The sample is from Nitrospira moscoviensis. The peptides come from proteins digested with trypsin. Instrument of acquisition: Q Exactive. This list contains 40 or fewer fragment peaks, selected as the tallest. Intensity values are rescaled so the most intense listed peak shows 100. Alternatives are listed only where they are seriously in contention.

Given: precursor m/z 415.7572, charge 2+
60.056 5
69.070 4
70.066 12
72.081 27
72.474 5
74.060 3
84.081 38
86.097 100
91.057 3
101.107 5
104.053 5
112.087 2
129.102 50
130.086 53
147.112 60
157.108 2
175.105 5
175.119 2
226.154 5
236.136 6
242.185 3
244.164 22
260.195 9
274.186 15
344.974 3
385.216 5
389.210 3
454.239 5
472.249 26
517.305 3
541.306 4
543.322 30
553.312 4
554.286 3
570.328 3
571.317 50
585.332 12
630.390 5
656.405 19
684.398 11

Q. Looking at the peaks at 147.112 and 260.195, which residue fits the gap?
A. A residue mass of 113.084, that of leucine or isoleucine (L/I), matches the observed gap of 113.083.

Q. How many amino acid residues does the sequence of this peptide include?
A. Length: 7 residues.

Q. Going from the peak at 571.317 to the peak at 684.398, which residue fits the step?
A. Delta = 113.081; match: leucine or isoleucine (L/I) (residue mass 113.084).

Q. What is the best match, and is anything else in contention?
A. RVESVIK
ID confidence: very strong, 98%

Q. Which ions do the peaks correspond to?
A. 147.112 is y1+ | 260.195 is y2+ | 385.216 is b3+ | 472.249 is b4+ | 571.317 is b5+ | 684.398 is b6+ | 129.102 is y1-H2O+ | 130.086 is y1-NH3+ | 242.185 is y2-H2O+ | 454.239 is b4-H2O+ | 554.286 is b5-NH3+ | 543.322 is a5+ | 656.405 is a6+ | 72.081 is imm. V | 84.081 is imm. K-NH3 | 86.097 is imm. L/I | 101.107 is imm. K | 112.087 is imm. R-NH3

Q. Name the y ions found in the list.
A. y1 and y2.

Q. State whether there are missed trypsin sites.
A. Yes; the enzyme missed 1, after R1.